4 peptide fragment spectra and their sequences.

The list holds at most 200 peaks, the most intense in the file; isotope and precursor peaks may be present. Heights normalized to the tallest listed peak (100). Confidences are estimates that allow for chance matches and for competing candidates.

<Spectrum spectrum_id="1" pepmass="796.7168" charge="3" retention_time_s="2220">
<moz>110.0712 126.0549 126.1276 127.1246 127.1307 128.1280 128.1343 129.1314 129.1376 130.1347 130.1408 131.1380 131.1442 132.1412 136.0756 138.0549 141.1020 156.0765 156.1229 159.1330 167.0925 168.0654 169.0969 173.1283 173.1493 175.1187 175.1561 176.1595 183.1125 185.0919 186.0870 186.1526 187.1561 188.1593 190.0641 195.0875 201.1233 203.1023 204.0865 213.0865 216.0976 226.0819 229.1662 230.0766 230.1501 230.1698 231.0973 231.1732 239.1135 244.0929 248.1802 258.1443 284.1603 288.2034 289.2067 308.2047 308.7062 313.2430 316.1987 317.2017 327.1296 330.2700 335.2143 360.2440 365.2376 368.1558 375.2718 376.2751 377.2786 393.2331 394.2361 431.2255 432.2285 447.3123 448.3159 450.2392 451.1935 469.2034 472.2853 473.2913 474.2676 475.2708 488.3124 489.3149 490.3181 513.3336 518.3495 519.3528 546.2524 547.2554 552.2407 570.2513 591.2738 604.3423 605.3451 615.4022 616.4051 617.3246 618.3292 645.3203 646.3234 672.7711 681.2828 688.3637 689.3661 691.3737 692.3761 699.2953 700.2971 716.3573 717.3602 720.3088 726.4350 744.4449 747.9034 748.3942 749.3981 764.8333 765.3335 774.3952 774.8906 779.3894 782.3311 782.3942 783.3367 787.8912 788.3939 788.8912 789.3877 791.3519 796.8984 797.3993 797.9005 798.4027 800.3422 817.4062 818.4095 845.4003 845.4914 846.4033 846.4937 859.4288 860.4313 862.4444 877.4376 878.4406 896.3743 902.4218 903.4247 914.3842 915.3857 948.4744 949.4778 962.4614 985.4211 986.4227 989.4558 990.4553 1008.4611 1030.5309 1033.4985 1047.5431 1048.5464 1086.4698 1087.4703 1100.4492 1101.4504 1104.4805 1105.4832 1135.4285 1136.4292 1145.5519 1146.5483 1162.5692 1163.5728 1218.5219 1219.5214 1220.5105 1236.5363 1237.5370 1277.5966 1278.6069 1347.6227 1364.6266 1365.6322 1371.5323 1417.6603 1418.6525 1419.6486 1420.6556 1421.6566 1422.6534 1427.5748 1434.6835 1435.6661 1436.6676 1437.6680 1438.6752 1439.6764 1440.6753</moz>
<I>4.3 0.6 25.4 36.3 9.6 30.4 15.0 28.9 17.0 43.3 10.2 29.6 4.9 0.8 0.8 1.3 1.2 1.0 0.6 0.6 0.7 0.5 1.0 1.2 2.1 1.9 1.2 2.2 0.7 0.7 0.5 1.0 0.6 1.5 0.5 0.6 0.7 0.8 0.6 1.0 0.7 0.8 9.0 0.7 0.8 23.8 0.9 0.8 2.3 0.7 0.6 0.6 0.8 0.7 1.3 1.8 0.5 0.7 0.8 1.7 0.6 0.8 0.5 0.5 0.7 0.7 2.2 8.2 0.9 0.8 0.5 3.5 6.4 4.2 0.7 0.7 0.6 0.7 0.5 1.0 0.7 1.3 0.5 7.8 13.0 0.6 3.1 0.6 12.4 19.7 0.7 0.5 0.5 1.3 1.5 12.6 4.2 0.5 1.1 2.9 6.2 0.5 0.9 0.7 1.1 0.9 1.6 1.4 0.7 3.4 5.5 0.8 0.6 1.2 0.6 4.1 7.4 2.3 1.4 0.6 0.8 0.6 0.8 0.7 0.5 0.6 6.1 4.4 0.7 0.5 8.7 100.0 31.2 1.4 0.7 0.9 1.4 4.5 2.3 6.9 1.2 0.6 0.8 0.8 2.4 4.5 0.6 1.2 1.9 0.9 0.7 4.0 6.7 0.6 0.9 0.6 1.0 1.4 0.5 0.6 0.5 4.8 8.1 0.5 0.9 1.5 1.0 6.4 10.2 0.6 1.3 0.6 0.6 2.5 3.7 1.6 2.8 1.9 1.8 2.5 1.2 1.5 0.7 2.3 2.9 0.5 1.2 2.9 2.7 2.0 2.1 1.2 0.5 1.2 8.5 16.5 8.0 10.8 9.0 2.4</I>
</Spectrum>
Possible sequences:
- HTETTETNADNETVTEPAAK(+229.16), highly likely, 90%
Modifications: a TMT 6/10/11-plex tag on K20 | Theoretical neutral mass: 2387.1291 Da | Bonds covered: 15 of 19 | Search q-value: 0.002 | From protein: Pre-mRNA-splicing factor CWC22 homolog (ncm, Q9VJ87) | Protein positions: 351-370
Labelled peaks:
110.0712 → immonium H
126.1276 → tag reporter
127.1246 → tag reporter
127.1307 → tag reporter
128.1280 → tag reporter
128.1343 → tag reporter
129.1314 → tag reporter
129.1376 → tag reporter
130.1347 → tag reporter
130.1408 → tag reporter
131.1380 → tag reporter
131.1442 → tag reporter
132.1412 → tag reporter M+1
230.1698 → tag ion
231.1732 → tag ion M+1
239.1135 → b2
308.2047 → y4(2+)
308.7062 → y4(2+) M+1
368.1558 → b3
376.2751 → y1
377.2786 → y1 M+1
447.3123 → y2
448.3159 → y2 M+1
451.1935 → b4-H2O
469.2034 → b4
518.3495 → y3
519.3528 → y3 M+1
552.2407 → b5-H2O
570.2513 → b5
615.4022 → y4
616.4051 → y4 M+1
681.2828 → b6-H2O
699.2953 → b6
700.2971 → b6 M+1
726.4350 → y5-H2O
744.4449 → y5
782.3311 → b7-H2O
783.3367 → b7-H2O M+1
800.3422 → b7
845.4914 → y6
846.4937 → y6 M+1
896.3743 → b8-H2O
914.3842 → b8
915.3857 → b8 M+1
985.4211 → b9
986.4227 → b9 M+1
1100.4492 → b10
1101.4504 → b10 M+1

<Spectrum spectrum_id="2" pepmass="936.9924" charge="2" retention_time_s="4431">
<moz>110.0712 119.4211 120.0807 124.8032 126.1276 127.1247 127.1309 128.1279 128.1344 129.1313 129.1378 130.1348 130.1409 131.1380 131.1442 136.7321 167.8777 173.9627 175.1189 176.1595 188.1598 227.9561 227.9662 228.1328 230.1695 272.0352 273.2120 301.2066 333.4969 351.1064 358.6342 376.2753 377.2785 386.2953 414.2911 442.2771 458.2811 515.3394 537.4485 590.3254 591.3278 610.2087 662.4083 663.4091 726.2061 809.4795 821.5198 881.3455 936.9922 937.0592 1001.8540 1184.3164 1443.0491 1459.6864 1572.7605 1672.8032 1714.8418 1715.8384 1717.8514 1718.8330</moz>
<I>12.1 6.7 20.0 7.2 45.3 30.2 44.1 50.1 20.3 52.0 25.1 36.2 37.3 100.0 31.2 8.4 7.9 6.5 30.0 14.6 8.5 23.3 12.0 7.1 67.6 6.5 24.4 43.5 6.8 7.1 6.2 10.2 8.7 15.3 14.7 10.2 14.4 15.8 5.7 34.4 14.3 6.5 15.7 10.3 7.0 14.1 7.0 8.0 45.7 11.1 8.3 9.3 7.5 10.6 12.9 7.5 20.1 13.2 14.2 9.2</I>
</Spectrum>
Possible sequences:
- (+229.16)-AITFFTQEDTSNLR at M+1, highly likely, 95%
- (+229.16)-AITFFTQ(+0.98)EDTSNLR, less likely, 5%
The 1 Da shift has two readings: isotope or deamidation.
Modifications: a TMT 6/10/11-plex tag on the N-terminus | Theoretical neutral mass: 1870.9628 Da | Bonds covered: 7 of 13 | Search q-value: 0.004
Labelled peaks, taking the likeliest candidate:
120.0807 → immonium F
126.1276 → tag reporter
127.1247 → tag reporter
127.1309 → tag reporter
128.1279 → tag reporter
128.1344 → tag reporter
129.1313 → tag reporter
129.1378 → tag reporter
130.1348 → tag reporter
130.1409 → tag reporter
131.1380 → tag reporter
131.1442 → tag reporter
175.1189 → y1
230.1695 → tag ion
273.2120 → a1
301.2066 → b1
386.2953 → a2
414.2911 → b2
515.3394 → b3
590.3254 → y5
591.3278 → y5 M+1
662.4083 → b4
663.4091 → b4 M+1
809.4795 → b5

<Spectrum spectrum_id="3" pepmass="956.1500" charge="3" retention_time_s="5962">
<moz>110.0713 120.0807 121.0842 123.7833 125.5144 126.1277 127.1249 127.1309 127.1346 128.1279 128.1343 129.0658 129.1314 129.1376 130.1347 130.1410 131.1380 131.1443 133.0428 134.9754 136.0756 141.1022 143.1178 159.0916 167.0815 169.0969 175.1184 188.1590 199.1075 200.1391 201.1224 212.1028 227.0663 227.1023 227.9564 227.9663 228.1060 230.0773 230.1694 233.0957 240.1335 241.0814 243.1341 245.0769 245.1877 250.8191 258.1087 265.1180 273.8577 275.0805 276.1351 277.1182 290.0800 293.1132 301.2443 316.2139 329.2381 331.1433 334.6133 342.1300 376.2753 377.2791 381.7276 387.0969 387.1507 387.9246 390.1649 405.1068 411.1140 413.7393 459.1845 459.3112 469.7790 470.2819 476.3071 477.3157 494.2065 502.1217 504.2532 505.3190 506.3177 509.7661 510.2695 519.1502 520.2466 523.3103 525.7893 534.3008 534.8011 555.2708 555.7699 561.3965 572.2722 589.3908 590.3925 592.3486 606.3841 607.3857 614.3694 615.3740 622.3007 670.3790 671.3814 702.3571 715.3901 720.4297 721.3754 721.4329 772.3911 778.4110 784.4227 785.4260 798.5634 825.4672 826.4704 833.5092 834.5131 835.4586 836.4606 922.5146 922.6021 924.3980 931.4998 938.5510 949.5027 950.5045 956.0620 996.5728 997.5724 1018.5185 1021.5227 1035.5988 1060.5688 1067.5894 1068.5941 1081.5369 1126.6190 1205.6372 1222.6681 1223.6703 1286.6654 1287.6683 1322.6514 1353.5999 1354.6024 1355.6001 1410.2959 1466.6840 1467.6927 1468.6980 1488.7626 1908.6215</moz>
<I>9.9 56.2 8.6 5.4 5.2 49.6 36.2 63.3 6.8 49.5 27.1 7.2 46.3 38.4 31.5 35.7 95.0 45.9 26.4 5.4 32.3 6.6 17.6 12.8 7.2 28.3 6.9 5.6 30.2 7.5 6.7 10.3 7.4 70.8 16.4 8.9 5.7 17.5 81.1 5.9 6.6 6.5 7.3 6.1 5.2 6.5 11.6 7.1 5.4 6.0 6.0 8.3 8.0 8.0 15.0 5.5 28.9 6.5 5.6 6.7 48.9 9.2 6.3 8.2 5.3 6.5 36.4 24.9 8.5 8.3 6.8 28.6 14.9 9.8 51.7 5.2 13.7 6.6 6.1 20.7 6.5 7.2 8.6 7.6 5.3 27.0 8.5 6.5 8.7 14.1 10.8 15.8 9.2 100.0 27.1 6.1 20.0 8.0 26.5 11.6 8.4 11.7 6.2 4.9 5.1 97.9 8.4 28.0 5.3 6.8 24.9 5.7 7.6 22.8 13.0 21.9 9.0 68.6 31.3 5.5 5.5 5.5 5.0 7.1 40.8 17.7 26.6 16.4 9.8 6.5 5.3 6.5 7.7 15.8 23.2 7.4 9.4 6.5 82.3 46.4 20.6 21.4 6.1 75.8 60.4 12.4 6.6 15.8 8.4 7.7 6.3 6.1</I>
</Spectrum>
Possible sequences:
- (+229.16)-VFIMDNC(+57.02)EDLIPEYLNFM(+15.99)K(+229.16) at M+1, almost certain, 99%
Modifications: a TMT 6/10/11-plex tag on the N-terminus, carbamidomethylation on C7, oxidation on M18 and a TMT 6/10/11-plex tag on K19 | Theoretical neutral mass: 2864.4204 Da | Bonds covered: 14 of 18 | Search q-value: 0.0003 | From protein: Heat shock protein 83 (Hsp83, P02828) | Protein positions: 353-371
Labelled peaks:
120.0807 → immonium F
121.0842 → immonium F M+1
126.1277 → tag reporter
127.1249 → tag reporter
127.1309 → tag reporter
127.1346 → tag reporter
128.1279 → tag reporter
128.1343 → tag reporter
129.1314 → tag reporter
129.1376 → tag reporter
130.1347 → tag reporter
130.1410 → tag reporter
131.1380 → tag reporter
131.1443 → tag reporter
133.0428 → immonium C(cam)
136.0756 → immonium Y
230.1694 → tag ion
301.2443 → a1
329.2381 → b1
376.2753 → y1
377.2791 → y1 M+1
387.0969 → internal C(+57.02)ED-H2O
390.1649 → internal PEY
405.1068 → internal C(+57.02)ED
459.3112 → y2-CH4SO
476.3071 → b2
519.1502 → internal DNC(+57.02)E
523.3103 → y2
561.3965 → a3
589.3908 → b3
590.3925 → b3 M+1
606.3841 → y3-CH4SO
607.3857 → y3-CH4SO M+1
670.3790 → y3
671.3814 → y3 M+1
720.4297 → b4
721.4329 → b4 M+1
784.4227 → y4
785.4260 → y4 M+1
833.5092 → y5-CH4SO
834.5131 → y5-CH4SO M+1
835.4586 → b5
836.4606 → b5 M+1
949.5027 → b6
950.5045 → b6 M+1
996.5728 → y6-CH4SO
997.5724 → y6-CH4SO M+1
1060.5688 → y6
1222.6681 → y8-CH4SO
1223.6703 → y8-CH4SO M+1
1286.6654 → y8
1287.6683 → y8 M+1
1353.5999 → b9
1354.6024 → b9 M+1
1355.6001 → b9 M+2
1466.6840 → b10
1467.6927 → b10 M+1
1468.6980 → b10 M+2

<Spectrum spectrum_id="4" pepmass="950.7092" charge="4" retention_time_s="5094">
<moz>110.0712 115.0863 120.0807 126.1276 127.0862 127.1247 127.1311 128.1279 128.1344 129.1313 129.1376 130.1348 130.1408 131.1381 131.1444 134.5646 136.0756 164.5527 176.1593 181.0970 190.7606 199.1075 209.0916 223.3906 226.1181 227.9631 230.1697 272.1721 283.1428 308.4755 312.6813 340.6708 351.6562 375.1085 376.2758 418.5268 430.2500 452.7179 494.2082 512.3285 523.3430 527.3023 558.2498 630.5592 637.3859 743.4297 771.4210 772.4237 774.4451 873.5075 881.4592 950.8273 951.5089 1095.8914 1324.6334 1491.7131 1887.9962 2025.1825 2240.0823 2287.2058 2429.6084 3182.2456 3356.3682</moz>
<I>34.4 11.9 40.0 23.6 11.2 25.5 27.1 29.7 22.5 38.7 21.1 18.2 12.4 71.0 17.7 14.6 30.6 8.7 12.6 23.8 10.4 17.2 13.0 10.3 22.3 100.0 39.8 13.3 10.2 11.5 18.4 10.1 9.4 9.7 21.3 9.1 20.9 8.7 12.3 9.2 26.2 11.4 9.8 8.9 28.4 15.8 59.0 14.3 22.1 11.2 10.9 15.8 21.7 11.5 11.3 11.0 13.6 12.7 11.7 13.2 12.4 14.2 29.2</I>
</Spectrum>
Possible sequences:
- (+229.16)-EAPPFPTFYGEPQQDGDDVWYEQVHNFK(+229.16) at M+1, highly likely, 90%
Modifications: a TMT 6/10/11-plex tag on the N-terminus and a TMT 6/10/11-plex tag on K28 | Theoretical neutral mass: 3797.8044 Da | Bonds covered: 8 of 27 | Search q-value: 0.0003 | From protein: Large ribosomal subunit protein uL3m (mRpL3, Q9VXQ0) | Protein positions: 326-353
Labelled peaks:
110.0712 → immonium H
120.0807 → immonium F
126.1276 → tag reporter
127.1247 → tag reporter
127.1311 → tag reporter
128.1279 → tag reporter
128.1344 → tag reporter
129.1313 → tag reporter
129.1376 → tag reporter
130.1348 → tag reporter
130.1408 → tag reporter
131.1381 → tag reporter
131.1444 → tag reporter
136.0756 → immonium Y
230.1697 → tag ion
376.2758 → y1
430.2500 → b2
523.3430 → y2
527.3023 → b3
637.3859 → y3
743.4297 → a5
771.4210 → b5
772.4237 → b5 M+1
774.4451 → y4
873.5075 → y5

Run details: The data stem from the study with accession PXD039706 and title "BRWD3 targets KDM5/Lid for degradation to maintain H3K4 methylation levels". Derived from Drosophila melanogaster. Recorded for this sample: material: embryos; time: 18-24 h after egg laying; extract: anti-HA immunoprecipitation; mixed conditions: BRWD3-HA IP and Oregon-R control IP, 3 replicates each. Protein cleavage by trypsin. Data were collected with HCD fragmentation on Orbitrap Fusion.